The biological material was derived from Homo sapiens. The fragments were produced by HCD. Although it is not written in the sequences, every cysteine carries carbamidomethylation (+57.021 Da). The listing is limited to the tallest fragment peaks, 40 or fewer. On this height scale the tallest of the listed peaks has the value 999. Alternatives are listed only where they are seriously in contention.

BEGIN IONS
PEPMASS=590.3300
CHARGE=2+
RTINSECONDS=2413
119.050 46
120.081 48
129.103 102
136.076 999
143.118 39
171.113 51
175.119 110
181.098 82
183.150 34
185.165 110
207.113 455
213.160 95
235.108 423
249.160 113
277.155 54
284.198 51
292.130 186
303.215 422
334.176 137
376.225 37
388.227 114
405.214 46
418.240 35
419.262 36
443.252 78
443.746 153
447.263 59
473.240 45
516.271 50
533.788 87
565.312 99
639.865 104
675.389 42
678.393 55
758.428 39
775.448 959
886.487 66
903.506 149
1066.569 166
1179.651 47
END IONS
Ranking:
1) LYQPLFDKR - almost certain
Modified residues: none; Precursor mass error: +0.6 ppm; Explained intensity: 68%; Bond coverage: 8 of 8; Precursor neutral mass: 1178.645 Da; Order taken from the database: none
Peak identities: 120.081 = imm(F) | 136.076 = imm(Y) | 175.119 = y1 | 249.160 = a2 | 277.155 = b2 | 292.130 = internal YQ | 303.215 = y2 | 388.227 = y6^2 | 405.214 = b3 | 418.240 = y3 | 443.252 = y7-18^2 | 443.746 = y7-17^2 | 473.240 = internal PLFD | 533.788 = y8^2 | 565.312 = y4 | 678.393 = y5 | 758.428 = y6-17 | 775.448 = y6 | 886.487 = y7-17 | 903.506 = y7 | 1066.569 = y8 | 1179.651 = precursor